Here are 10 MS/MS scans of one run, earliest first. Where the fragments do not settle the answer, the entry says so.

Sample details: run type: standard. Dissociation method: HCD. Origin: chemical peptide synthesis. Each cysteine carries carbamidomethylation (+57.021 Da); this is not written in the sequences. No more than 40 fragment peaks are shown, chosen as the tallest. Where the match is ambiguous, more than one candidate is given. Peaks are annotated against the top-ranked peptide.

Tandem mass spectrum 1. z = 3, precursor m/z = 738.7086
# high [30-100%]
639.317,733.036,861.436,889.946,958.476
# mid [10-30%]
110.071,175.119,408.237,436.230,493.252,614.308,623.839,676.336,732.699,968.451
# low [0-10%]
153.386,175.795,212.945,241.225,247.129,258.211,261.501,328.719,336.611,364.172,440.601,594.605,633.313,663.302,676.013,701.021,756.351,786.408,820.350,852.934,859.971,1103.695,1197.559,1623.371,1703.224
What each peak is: y1 (175.119), y9 (968.451), y12 (1197.559), y17^2+ (861.436), y18^2+ (889.946), y19^2+ (958.476), y19^3+ (639.317), b4 (436.230), b5 (493.252), b5^2+ (247.129), b13^2+ (623.839), a4 (408.237), p-H2O^3+ (732.699), p-NH3^3+ (733.036), Imm-H (110.071)
Interpretation: LGQHGPLTGRAASPAADNSTHR
Chance of being right: 90%
Mass error: -0.5 ppm
Cleavages seen: 6 of 21
Residues the ladder does not order: L1-Q3, P6-R10, A11-S13, P14-H21

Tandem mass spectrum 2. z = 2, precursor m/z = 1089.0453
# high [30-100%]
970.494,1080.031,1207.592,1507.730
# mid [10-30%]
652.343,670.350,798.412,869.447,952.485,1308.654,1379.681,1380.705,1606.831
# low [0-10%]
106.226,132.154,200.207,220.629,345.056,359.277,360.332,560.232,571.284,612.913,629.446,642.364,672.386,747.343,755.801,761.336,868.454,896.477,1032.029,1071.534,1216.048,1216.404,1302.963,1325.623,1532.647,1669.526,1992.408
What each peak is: y11 (1207.592), y12 (1308.654), y13 (1379.681), y14 (1507.730), y15 (1606.831), y17^2+ (896.477), y20^2+ (1032.029), b7 (571.284), b8 (670.350), b9 (798.412), b10 (869.447), b11 (970.494), b8-H2O (652.343), b11-H2O (952.485), p-H2O^2+ (1080.031)
Interpretation: GGPSSGKVQATPPSSATTYVER
Chance of being right: 90%
Mass error: +0.0 ppm
Cleavages seen: 7 of 21
Residues the ladder does not order: P3-S5, G6-K7, P12-R22

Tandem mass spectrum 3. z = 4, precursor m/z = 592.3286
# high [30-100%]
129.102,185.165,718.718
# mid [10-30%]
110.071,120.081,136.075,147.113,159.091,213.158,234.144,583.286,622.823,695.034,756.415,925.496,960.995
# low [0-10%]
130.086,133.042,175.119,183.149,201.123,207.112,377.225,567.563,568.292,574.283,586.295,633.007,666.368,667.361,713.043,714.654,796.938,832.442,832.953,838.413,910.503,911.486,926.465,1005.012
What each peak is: y1 (147.113), y2 (234.144), y11^2+ (622.823), y17^3+ (633.007), y19^3+ (695.034), y20^3+ (718.718), y21^3+ (756.415), y21^4+ (567.563), b2 (213.158), y1-H2O (129.102), y1-NH3 (130.086), y16-H2O^2+ (911.486), a2 (185.165), Imm-W (159.091)
Interpretation: VIASVGRKPVDGTRPDNLWASK
Chance of being right: 90%
Mass error: -0.6 ppm
Cleavages seen: 7 of 21
Residues the ladder does not order: S4-V5, G6-D11, G12-A20

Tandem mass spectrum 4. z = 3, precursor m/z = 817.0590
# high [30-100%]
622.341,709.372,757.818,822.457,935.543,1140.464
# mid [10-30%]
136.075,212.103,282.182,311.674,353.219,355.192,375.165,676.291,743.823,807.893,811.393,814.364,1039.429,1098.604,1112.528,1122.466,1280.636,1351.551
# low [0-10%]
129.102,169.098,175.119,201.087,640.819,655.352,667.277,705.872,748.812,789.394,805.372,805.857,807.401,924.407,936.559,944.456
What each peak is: y1 (175.119), y6 (622.341), y6^2+ (311.674), y7 (709.372), y7^2+ (355.192), y8 (822.457), y9 (935.543), y10 (1098.604), y12^2+ (655.352), y13^2+ (705.872), b2 (201.087), b8 (924.407), b9 (1039.429), b10 (1140.464), b12 (1351.551), b12^2+ (676.291), b13^2+ (757.818), b14^2+ (814.364), b10-H2O (1122.466), b12-H2O^2+ (667.277), b13-H2O^2+ (748.812), b14-NH3^2+ (805.857), p-NH3^3+ (811.393), PA internal (169.098), PN internal (212.103), PNY internal (375.165), Imm-Y (136.075)
Interpretation: AETEKSDYDTPNYLLSPAAAHR
Chance of being right: 90%
Mass error: -0.2 ppm
Cleavages seen: 10 of 21
Residues the ladder does not order: A1-E2, T3-Y8, P11-N12, P17-H21

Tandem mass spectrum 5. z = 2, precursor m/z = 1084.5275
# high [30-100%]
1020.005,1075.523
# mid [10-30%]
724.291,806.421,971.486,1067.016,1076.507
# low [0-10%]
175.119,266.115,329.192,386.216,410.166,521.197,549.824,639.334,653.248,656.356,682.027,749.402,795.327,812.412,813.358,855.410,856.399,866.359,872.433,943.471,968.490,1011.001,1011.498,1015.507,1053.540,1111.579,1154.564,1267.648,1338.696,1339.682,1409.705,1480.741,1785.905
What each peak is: y1 (175.119), y3 (329.192), y4 (386.216), y7 (656.356), y9 (872.433), y15^2+ (749.402), y16^2+ (806.421), y20^2+ (971.486), y21^2+ (1020.005), y7-NH3 (639.334), y9-NH3 (855.410), y10-NH3 (968.490), y11-NH3 (1154.564), y12-NH3 (1267.648), y13-NH3 (1338.696), y14-NH3 (1409.705), y15-NH3 (1480.741), y21-H2O^2+ (1011.001), y21-NH3^2+ (1011.498), b3-H2O (266.115), b5-H2O (410.166), b7-H2O (653.248), b8-H2O (724.291), b9-H2O (795.327), b10-H2O (866.359), p-H2O^2+ (1075.523)
Interpretation: EPGGSENAAALWISEGGRGPGR
Chance of being right: 90%
Mass error: -0.1 ppm
Cleavages seen: 9 of 21
Residues the ladder does not order: G3-E6, A8-I13, S14-E15, G16-R18, P20-G21

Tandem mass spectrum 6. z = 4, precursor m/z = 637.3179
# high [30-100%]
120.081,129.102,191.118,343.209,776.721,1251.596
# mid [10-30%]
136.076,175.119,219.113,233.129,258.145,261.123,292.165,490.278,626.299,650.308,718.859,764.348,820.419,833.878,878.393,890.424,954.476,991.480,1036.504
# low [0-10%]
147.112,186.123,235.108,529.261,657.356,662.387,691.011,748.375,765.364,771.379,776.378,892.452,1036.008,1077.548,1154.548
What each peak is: y1 (175.119), y3 (343.209), y4 (490.278), y5 (650.308), y6 (764.348), y7 (878.393), y8 (991.480), y9 (1154.548), y10 (1251.596), y10^2+ (626.299), y12^2+ (718.859), y13^2+ (776.378), y15^2+ (890.424), y16^2+ (954.476), y17^2+ (1036.008), y17^3+ (691.011), y20^3+ (776.721), b2 (219.113), a2 (191.118), GK internal (186.123), PY-CO internal (233.129), FS internal (235.108), SGI internal (258.145), PY internal (261.123), YK internal (292.165), Imm-F (120.081), Imm-Y (136.076), y17^2+ 13C (1036.504)
Interpretation: AFSGIYKLDDGKPYLNNCFPAR
Chance of being right: 99%
Mass error: +0.0 ppm
Cleavages seen: 15 of 21
Residues the ladder does not order: A1-F2, S3-I5, L8-D9, G11-K12, P20-A21

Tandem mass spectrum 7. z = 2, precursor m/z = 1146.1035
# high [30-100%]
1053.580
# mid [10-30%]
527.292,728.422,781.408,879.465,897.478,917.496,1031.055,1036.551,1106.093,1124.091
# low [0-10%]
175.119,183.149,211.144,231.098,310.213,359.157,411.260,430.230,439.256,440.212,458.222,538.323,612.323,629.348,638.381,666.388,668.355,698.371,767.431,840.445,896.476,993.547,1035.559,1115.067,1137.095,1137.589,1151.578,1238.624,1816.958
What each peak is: y1 (175.119), y6 (629.348), y7 (728.422), y10 (1053.580), y13^2+ (698.371), y17^2+ (917.496), y20^2+ (1031.055), b2 (231.098), b4 (359.157), b5 (458.222), b7 (668.355), b8 (767.431), b9 (896.476), b12 (1238.624), y6-NH3 (612.323), y10-H2O (1035.559), y10-NH3 (1036.551), y11-NH3 (1151.578), y17-NH3 (1816.958), b5-H2O (440.212), a5 (430.230), p-H2O^2+ (1137.095), p-NH3^2+ (1137.589), PL-CO internal (183.149), PL internal (211.144), VPL internal (310.213), PLVE internal (439.256), PLVEV internal (538.323)
Interpretation: TEAGVPLVEVQDPVEVPSGGRR
Chance of being right: 90%
Mass error: +0.3 ppm
Cleavages seen: 10 of 21
Residues the ladder does not order: T1-E2, A3-G4, P6-L7, V10-D12, P13-E15, P17-R21

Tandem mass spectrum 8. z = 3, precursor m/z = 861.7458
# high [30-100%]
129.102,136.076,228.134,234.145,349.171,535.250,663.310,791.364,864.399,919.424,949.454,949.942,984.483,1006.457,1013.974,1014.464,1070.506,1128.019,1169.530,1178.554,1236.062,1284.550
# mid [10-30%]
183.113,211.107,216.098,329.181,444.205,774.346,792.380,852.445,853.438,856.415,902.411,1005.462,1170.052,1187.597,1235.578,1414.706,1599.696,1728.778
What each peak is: y2 (234.145), y3 (349.171), y4 (535.250), y5 (663.310), y6 (791.364), y7 (919.424), y8 (1006.457), y9 (1169.530), y10 (1284.550), y13 (1599.696), y14^2+ (864.399), y16^2+ (949.454), y17^2+ (1013.974), y18^2+ (1070.506), y19^2+ (1128.019), y20^2+ (1178.554), y21^2+ (1235.578), b2 (228.134), b3 (329.181), b4 (444.205), b13 (1414.706), y1-H2O (129.102), y6-NH3 (774.346), y7-NH3 (902.411), y17-NH3^2+ (1005.462), y20-NH3^2+ (1170.052), b2-NH3 (211.107), NT internal (216.098), Imm-Y (136.076)
Interpretation: LNTDLEAVKSDLDYSQQQWDSK
Chance of being right: 99%
Mass error: +0.7 ppm
Cleavages seen: 17 of 21
Residues the ladder does not order: A7-V8, S10-L12, S21-K22

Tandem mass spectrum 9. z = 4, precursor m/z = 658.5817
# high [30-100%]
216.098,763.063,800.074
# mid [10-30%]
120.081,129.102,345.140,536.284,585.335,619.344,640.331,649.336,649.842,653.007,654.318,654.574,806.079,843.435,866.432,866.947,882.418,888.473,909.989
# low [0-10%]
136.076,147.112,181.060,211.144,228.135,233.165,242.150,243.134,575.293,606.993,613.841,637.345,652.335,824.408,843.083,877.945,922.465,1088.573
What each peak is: y5 (619.344), y19^3+ (763.063), y20^3+ (806.079), b2 (216.098), b3 (345.140), p-NH3^4+ (654.318), Imm-F (120.081), p-NH3^4+ 13C (654.574)
Interpretation: SQEPLVSHEQMQVFQMITKSQR
Chance of being right: 60%
Other possibilities: something else 40%

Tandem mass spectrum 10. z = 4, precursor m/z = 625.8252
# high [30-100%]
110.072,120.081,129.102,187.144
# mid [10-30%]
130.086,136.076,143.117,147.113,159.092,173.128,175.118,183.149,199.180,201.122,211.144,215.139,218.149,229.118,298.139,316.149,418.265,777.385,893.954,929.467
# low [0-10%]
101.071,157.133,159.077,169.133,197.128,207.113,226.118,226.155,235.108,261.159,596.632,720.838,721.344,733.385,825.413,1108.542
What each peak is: y1 (147.113), y2 (218.149), y4 (418.265), y6 (733.385), y9 (1108.542), y14^2+ (825.413), y15^2+ (893.954), y16^2+ (929.467), b2 (215.139), y1-H2O (129.102), y1-NH3 (130.086), y2-NH3 (201.122), b2-H2O (197.128), a2 (187.144), LD internal (229.118), LDS-H2O internal (298.139), LDS internal (316.149), Imm-H (110.072), Imm-Y (136.076), Imm-W (159.092)
Interpretation: TLLDSIAHGNRLTPYDWESLAK
Chance of being right: 90%
Mass error: -1.6 ppm
Cleavages seen: 9 of 21
Residues the ladder does not order: T1-L2, L3-I6, G9-T13, P14-D16, W17-E18, S19-L20